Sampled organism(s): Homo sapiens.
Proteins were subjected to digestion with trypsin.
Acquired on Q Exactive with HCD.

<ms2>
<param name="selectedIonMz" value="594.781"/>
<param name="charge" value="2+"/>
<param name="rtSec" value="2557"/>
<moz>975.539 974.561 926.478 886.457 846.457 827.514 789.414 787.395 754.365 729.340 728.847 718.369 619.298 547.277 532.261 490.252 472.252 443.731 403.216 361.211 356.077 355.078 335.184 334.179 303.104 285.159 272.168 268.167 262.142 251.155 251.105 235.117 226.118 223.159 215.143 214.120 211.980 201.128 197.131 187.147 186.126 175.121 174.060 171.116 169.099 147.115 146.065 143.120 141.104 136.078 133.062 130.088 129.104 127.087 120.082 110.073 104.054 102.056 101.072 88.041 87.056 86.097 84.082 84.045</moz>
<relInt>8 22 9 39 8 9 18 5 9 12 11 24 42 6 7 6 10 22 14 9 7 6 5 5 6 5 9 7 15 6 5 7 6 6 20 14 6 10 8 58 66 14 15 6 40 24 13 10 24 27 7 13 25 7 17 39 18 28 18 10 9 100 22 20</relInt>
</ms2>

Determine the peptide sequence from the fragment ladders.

Taking the precursor at m/z 594.781 with its charge of 2+, we get a neutral mass of 1187.547 Da.

y ions, from the C-terminus, starting at water plus a proton (19.018):
y1 175.121: +156.103 = R
y3 403.216: +228.095 = a mass that would fit D + L/I, or E + V, or M + P, or N + N
y4 532.261: +129.045 = E
y5 619.298: +87.037 = S
y6 718.369: +99.071 = V
y8 886.457: +168.088 = a mass that would fit A + P
Gap from the last y ion to MH+: 302.10 = a gap (residues unknown)

b series, read from the N-terminus, starting from a proton (1.007):
b1 174.060: +173.053 = M with the terminal +42.01
b2 303.104: +129.044 = E

Partial sequence: (ac)-ME(168.088 Da)VSE(228.095 Da)R.

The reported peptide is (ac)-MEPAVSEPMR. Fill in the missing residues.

- PA: calculated 168.090, observed 168.088
- PM: calculated 228.093, observed 228.095
Calculated mass 1187.531 Da; observed 1187.547 Da.

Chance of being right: 99%
Interpreted peaks: {"84.045": "imm. E-H2O", "102.056": "imm. E", "104.054": "imm. M", "146.065": "a1", "174.060": "b1", "175.121": "y1", "303.104": "b2", "403.216": "y3", "443.731": "y8^2", "532.261": "y4", "619.298": "y5", "718.369": "y6", "886.457": "y8"}